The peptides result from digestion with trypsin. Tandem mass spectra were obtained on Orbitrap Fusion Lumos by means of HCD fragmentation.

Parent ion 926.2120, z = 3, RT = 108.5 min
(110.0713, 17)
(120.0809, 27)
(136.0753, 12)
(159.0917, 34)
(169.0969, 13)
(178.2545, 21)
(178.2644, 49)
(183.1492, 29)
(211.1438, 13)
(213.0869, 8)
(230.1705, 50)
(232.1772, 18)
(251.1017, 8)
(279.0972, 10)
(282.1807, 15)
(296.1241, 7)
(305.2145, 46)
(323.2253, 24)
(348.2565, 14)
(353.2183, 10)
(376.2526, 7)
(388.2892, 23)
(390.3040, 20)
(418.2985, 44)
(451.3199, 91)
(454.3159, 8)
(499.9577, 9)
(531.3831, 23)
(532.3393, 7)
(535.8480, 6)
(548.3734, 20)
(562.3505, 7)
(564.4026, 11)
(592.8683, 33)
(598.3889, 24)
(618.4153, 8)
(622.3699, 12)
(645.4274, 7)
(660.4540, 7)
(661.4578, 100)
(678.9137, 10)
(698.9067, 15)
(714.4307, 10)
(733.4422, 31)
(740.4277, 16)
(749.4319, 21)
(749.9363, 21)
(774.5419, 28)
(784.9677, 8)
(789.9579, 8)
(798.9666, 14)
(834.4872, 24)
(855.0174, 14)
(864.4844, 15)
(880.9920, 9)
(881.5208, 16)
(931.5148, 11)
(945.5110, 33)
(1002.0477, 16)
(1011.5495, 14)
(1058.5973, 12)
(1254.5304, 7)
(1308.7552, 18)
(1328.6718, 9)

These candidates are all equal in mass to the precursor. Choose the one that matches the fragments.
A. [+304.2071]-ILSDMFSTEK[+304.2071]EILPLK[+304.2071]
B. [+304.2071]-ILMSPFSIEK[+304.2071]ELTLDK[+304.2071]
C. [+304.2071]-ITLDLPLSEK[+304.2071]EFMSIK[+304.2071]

A = [+304.2071]-ILSDMFSTEK[+304.2071]EILPLK[+304.2071].

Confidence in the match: 90%
Marked peaks:
* 661.46 = y3
* 451.32 = y1
* 305.21 = cleaved tag
* 418.30 = b1
* 945.51 = b11^2
* 733.44 = b4
* 774.54 = y4
* 120.08 = F immonium
* 531.38 = b2
* 390.30 = a1
* 1002.05 = b12^2
* 864.48 = b5
* 1011.55 = b6
* 1058.60 = b13^2
* 564.40 = y2
* 880.99 = b10^2
* 1328.67 = b9
* 618.42 = b3